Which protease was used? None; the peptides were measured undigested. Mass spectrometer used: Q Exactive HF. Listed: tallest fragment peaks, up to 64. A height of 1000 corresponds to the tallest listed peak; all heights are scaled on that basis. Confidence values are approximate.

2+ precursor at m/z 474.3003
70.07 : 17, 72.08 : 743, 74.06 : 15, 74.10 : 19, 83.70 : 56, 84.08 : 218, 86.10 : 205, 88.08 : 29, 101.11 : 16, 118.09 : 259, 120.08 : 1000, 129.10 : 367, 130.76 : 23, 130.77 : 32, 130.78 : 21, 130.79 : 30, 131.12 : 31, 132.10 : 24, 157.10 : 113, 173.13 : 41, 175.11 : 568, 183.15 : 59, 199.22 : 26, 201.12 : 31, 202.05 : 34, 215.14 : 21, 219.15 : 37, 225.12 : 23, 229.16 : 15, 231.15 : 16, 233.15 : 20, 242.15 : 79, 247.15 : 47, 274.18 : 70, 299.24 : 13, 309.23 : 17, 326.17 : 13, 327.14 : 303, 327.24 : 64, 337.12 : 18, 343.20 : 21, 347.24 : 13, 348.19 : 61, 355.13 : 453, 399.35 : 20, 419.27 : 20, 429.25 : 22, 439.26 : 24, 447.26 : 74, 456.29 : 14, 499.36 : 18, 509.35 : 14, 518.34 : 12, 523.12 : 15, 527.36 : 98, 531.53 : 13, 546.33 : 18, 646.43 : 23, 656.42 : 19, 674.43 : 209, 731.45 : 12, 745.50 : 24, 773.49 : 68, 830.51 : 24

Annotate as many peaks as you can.
mz,ion
118.09,y1
175.11,y2
274.18,y3
327.24,b3
527.36,b5
674.43,b6
773.49,b7
830.51,b8
157.10,y2-18
309.23,b3-18
509.35,b5-18
656.42,b6-18
101.11,a1
299.24,a3
499.36,a5
646.43,a6
745.50,a7
173.13,internal SL-28
201.12,internal SL
219.15,internal FV-28
247.15,internal FV
348.19,internal SLF
447.26,internal VSLF
72.08,imm(V)
84.08,imm(K-17)
86.10,imm(L/I)
120.08,imm(F)

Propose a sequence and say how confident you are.
KVVSLFVGV (0.99)

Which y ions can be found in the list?
y1, y2 and y3.

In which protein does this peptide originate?
Zinc transporter ZIP3 (SLC39A3, Q9BRY0), residues 196 to 204.

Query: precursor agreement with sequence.
The theoretical value, m/z 474.2999, yields a relative error of +0.9 ppm.

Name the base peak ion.
m/z: 120.08 | Ion: imm(F) | Description: the immonium ion of phenylalanine